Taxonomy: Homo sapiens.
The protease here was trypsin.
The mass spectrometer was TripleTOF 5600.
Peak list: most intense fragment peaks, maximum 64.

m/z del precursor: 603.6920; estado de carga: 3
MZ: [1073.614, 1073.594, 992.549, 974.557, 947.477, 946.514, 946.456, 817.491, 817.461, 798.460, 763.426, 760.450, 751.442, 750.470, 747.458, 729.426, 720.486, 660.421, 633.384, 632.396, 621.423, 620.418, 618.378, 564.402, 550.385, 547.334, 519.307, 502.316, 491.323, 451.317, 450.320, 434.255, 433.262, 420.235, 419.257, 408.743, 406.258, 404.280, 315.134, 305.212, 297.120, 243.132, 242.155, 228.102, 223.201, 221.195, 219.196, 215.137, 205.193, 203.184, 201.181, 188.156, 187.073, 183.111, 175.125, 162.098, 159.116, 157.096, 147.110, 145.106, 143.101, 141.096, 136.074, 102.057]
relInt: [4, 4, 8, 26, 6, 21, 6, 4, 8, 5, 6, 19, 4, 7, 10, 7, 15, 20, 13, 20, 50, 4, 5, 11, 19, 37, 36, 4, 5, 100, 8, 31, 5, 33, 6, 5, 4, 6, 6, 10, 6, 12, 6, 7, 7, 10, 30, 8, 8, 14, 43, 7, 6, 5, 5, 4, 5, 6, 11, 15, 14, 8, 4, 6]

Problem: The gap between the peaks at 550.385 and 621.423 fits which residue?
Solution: The distance between the peaks is 71.038, which fits the residue mass of alanine (A), 71.037.

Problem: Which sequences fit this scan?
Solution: {"(itraq8)-DVLQGELEAVK(itraq8)": "99%"}

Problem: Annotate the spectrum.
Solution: 305.212 tag ion; 420.235 b1; 451.317 y1; 519.307 b2; 550.385 y2; 621.423 y3; 632.396 b3; 750.470 y4; 760.450 b4; 946.514 b6

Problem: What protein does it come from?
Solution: C-Jun-amino-terminal kinase-interacting protein 4 (SPAG9, O60271), residues 446 to 456.

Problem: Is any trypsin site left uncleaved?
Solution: None were missed.

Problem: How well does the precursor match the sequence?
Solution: Computed m/z 603.6908, giving +2.0 ppm error.

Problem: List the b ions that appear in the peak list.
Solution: b1, b2, b3, b4 and b6.